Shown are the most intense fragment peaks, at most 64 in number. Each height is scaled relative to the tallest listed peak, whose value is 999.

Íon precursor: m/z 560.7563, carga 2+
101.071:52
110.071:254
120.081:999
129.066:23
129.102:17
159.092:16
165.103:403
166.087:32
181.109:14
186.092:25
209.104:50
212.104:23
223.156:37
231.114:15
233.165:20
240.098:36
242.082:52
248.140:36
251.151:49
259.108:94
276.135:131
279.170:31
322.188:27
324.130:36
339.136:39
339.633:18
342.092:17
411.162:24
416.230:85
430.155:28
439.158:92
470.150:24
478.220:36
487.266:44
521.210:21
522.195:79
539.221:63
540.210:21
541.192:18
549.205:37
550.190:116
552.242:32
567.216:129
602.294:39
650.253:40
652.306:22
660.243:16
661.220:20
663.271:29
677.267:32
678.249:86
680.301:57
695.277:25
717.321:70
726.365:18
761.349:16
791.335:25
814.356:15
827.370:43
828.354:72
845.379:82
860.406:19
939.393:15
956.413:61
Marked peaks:
mz,ion
166.087,y1
279.170,y2
416.230,y3
487.266,y4
602.294,y5
717.321,y6
845.379,y7
276.135,b2
478.220,b8++
827.370,y7-H2O
828.354,y7-NH3
956.413,y8-NH3
259.108,b2-NH3
248.140,a2
552.242,precursor-NH3++
181.109,internal AH-CO
209.104,internal AH
223.156,internal HI-CO
251.151,internal HI
322.188,internal AHI
324.130,internal DAH
430.155,internal QDDA
439.158,internal DDAH
101.071,imm(Q)
110.071,imm(H)
120.081,imm(F)
Potential peptides:
- FQQDDAHIF - 99%
PTMs: none; Molecular formula: C51H69N13O16; Calculated monoisotopic mass: 1119.4985 Da; Mass error: -0.4 ppm; Explained intensity: 60%; Bond coverage: 7 of 8; Termini: one end was not made by the enzyme; Residues whose order the peaks leave open: F1-Q2

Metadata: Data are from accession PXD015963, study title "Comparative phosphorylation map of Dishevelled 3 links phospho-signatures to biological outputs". The sample was prepared from Homo sapiens. Sample conditions: strain: HEK293T; material: cells, anti-FLAG immunoprecipitate (DVL3 gel band); genotype: FLAG-DVL3 overexpression; treatment: PKCδ co-expression; extract: unenriched digest. For digestion, trypsin was used. Data were collected with HCD fragmentation on LTQ Orbitrap Elite.